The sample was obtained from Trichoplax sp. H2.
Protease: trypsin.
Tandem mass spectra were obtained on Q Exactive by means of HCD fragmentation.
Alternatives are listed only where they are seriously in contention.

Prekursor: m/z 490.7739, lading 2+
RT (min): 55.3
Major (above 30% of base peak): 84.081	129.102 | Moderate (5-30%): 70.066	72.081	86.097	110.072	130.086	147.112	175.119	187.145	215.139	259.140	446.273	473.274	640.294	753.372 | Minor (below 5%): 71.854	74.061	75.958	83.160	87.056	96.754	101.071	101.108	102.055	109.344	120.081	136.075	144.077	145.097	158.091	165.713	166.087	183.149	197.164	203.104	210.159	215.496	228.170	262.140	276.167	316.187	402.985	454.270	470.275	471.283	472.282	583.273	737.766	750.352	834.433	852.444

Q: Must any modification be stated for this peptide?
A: Nope.

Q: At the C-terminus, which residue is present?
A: Lysine, i.e. K.

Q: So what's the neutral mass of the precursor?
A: That works out to 979.533 Da: (m/z − 1.00728) × 2.

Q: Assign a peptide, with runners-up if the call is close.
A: KVLGSSFDK
How sure: 0.99
Other possibilities: n/a

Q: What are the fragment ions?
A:
| m/z | ion |
|---|---|
| 129.102 | y1-H2O |
| 84.081 | K-NH3 immonium |
| 753.372 | y7 |
| 86.097 | L/I immonium |
| 147.112 | y1 |
| 72.081 | V immonium |
| 640.294 | y6 |
| 130.086 | y1-NH3 |
| 101.108 | a1 |
| 228.170 | b2 |
| 120.081 | F immonium |
| 262.140 | y2 |
| 852.444 | y8 |
| 583.273 | y5 |
| 210.159 | b2-H2O |
| 834.433 | b8 |

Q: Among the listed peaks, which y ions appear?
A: y1, y2, y5, y6, y7 and y8.

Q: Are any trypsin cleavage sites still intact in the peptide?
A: Yes; the enzyme missed 1, after K1.